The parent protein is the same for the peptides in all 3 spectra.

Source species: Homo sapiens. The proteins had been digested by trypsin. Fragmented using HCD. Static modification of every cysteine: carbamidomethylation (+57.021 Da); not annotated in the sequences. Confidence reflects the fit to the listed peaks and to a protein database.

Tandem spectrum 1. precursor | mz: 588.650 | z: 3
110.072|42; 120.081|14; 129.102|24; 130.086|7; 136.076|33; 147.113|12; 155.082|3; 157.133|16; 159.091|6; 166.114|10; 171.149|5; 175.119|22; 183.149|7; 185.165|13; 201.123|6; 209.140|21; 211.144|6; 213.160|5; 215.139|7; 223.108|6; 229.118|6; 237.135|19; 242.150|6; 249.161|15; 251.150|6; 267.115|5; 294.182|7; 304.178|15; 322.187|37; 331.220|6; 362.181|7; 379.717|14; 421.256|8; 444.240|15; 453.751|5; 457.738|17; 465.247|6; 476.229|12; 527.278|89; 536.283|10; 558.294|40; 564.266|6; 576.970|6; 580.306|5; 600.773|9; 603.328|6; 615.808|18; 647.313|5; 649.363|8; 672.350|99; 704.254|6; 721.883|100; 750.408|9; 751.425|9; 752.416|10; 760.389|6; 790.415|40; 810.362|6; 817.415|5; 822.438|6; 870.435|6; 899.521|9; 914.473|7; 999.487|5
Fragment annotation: y1 175.12 | y2 331.22 | y2^2+ 166.11 | y6^2+ 379.72 | y7^2+ 444.24 | y9^2+ 558.29 | y10^2+ 615.81 | y11^2+ 672.35 | y12^2+ 721.88 | y13^2+ 790.42 | y13^3+ 527.28 | b3 322.19 | b4 421.26 | b6 649.36 | y7-NH3 870.44 | y8-NH3 999.49 | b3-H2O 304.18 | a2 157.13 | int(VL-CO) 185.17 | int(LD-CO) 201.12 | int(HV-CO) 209.14 | int(VL) 213.16 | int(LD) 229.12 | int(HV) 237.14 | int(QL) 242.15 | int(IH) 251.15 | int(HVLD) 465.25 | H immonium 110.07
Rank 1: AIHVLDVEQ(+0.98)GQLERR
Estimated confidence: 0.90
Other possibilities: AIHVLDVEQGQ(+0.98)LERR, 0.10
These differ only in where the modification sits.

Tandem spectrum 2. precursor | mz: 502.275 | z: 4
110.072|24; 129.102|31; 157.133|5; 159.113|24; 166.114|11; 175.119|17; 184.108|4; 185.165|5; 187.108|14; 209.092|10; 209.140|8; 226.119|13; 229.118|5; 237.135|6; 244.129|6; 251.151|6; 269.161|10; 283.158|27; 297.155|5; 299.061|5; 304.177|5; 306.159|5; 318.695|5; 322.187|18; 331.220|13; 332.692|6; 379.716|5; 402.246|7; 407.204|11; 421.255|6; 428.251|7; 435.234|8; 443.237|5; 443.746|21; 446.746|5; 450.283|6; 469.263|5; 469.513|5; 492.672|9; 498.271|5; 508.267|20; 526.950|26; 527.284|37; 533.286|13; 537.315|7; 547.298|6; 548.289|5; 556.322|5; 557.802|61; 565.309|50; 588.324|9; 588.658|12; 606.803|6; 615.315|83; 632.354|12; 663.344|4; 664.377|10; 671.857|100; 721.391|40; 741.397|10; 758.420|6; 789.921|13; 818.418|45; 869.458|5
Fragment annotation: y1 175.12 | y2 331.22 | y2^2+ 166.11 | y6 758.42 | y6^2+ 379.72 | y7^2+ 443.75 | y8^2+ 508.27 | y9^2+ 557.80 | y10^2+ 615.32 | y11^2+ 671.86 | y12^2+ 721.39 | y13^2+ 789.92 | y13^3+ 526.95 | y15^3+ 588.32 | b2 244.13 | b4 428.25 | b5 565.31 | b5^2+ 283.16 | b6 664.38 | b6^2+ 332.69 | b8^2+ 446.75 | y3-NH3 443.24 | y4-NH3 556.32 | y6-NH3 741.40 | y7-NH3 869.46 | y7-NH3^2+ 435.23 | y10-NH3^2+ 606.80 | y11-NH3^2+ 663.34 | b2-H2O 226.12 | b3-H2O 297.16 | b5-H2O 547.30 | a5 537.32 | int(HV-CO) 209.14 | int(LD) 229.12 | int(HV) 237.14 | int(IH) 251.15 | int(AIH) 322.19 | int(AIHV) 421.26 | int(KAIH) 450.28 | H immonium 110.07 | y13^3+ M+1 527.28 | y15^3+ M+1 588.66
Rank 1: DKAIHVLDVEQGQLERR
Estimated confidence: 0.99

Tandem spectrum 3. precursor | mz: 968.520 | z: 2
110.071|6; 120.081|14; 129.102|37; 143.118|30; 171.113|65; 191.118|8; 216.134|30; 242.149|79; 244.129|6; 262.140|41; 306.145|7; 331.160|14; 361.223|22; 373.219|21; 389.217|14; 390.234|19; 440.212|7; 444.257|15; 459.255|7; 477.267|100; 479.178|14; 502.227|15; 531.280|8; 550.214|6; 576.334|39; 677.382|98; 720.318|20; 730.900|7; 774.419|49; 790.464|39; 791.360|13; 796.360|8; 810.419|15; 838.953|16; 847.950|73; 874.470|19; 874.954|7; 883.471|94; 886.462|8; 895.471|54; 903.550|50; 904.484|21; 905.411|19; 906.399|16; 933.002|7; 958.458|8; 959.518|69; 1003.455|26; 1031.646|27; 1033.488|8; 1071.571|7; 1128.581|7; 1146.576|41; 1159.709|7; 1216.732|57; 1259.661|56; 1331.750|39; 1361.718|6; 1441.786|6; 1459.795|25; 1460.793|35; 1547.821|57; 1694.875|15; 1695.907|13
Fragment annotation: y2 262.14 | y3 390.23 | y4 477.27 | y5 576.33 | y6 677.38 | y7 790.46 | y8 903.55 | y9 1031.65 | y10 1159.71 | y11 1216.73 | y12 1331.75 | y13 1460.79 | y13^2+ 730.90 | y14 1547.82 | y14^2+ 774.42 | y15^2+ 847.95 | y16^2+ 883.47 | y17^2+ 933.00 | b2 171.11 | b3 242.15 | b4 389.22 | b7 720.32 | b10 1033.49 | b11 1146.58 | b12 1259.66 | b17^2+ 895.47 | y1-H2O 129.10 | y2-H2O 244.13 | y4-H2O 459.26 | y15-H2O^2+ 838.95 | y16-H2O^2+ 874.47 | y16-NH3^2+ 874.95 | b17-H2O^2+ 886.46 | a2 143.12 | a4 361.22 | parent-H2O^2+ 959.52 | int(SK) 216.13 | int(AFS) 306.15 | int(SKD) 331.16 | int(FSED) 479.18 | F immonium 120.08
Rank 1: AVAFSEDGQKLITVSKDK
Estimated confidence: 0.99

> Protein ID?
WD repeat-containing protein 55 (WDR55, Q9H6Y2).

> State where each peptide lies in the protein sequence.
AVAFSEDGQKLITVSKDK (89-106), DKAIHVLDVEQGQLERR (105-121), AIHVLDVEQGQLERR (107-121).

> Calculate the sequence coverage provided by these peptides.
The coverage comes to 33 of 383 residues, or 9%.